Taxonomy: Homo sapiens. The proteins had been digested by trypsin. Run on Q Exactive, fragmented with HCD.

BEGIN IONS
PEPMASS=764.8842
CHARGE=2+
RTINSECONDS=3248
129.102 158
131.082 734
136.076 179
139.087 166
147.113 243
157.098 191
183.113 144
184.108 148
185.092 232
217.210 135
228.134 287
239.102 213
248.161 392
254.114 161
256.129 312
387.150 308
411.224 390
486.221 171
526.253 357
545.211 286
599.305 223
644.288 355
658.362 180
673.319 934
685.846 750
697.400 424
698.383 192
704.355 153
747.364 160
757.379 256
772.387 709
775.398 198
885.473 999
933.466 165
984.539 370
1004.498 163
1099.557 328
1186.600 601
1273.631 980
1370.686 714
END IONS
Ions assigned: [(129.102, "y1-H2O"), (131.082, "a1"), (136.076, "Imm-Y"), (147.113, "y1"), (157.098, "internal PS-CO"), (185.092, "internal PS"), (228.134, "a2"), (248.161, "y2"), (256.129, "b2"), (387.150, "internal PSSD"), (411.224, "y3"), (486.221, "internal PSSDV"), (526.253, "y4"), (599.305, "internal PSSDVL"), (644.288, "b6"), (673.319, "y5"), (685.846, "y12 2+"), (757.379, "b7"), (772.387, "y6"), (885.473, "y7"), (984.539, "y8"), (1099.557, "y9"), (1186.600, "y10"), (1273.631, "y11"), (1370.686, "y12")]
Plausible peptides:
1. [Carbamidomethyl]-TPSSDVLVFDYTK - likely, 80%
Neutral mass: 1527.754 Da